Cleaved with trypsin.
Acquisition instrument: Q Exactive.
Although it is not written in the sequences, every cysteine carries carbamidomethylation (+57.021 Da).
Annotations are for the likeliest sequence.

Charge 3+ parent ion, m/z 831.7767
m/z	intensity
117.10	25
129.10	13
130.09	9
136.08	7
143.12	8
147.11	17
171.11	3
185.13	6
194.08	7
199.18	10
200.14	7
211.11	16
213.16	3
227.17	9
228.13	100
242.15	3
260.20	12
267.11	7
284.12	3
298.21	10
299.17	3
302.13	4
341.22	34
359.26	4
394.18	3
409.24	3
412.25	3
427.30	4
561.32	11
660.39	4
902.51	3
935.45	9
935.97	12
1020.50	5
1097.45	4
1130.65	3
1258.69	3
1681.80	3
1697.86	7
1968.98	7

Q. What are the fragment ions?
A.
y1-H2O: 129.10
y1-NH3: 130.09
AV-CO internal: 143.12
y1: 147.11
AV internal: 171.11
IA internal: 185.13
LI-CO internal: 199.18
a2: 200.14
b2-NH3: 211.11
IV internal: 213.16
LI internal: 227.17
b2: 228.13
QL internal: 242.15
y2: 260.20
VSD-H2O internal: 284.12
LIA internal: 298.21
VSD internal: 302.13
b3: 341.22
y3: 359.26
y5: 561.32
y6: 660.39
y8: 902.51
y18++: 935.45
y20++: 1020.50
y11: 1258.69
y16: 1697.86
y19: 1968.98

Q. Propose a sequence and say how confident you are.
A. VQLIAVGN(deam)GTGSHEVQEIVSDVIK
Assignment confidence: 95%

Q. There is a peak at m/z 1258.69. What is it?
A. At m/z 1258.69 the ion is y11, which denotes the last 11 residues (EVQEIVSDVIK), charge 1+.

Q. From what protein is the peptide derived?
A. Competence protein ComEA helix-hairpin-helix repeat region (HMPREF9195_00859, A0AA87NN62, Treponema medium), residues 382 to 405.

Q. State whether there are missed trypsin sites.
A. No missed cleavages.

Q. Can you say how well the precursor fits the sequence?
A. The error is -1.6 ppm, given a calculated m/z of 831.7780.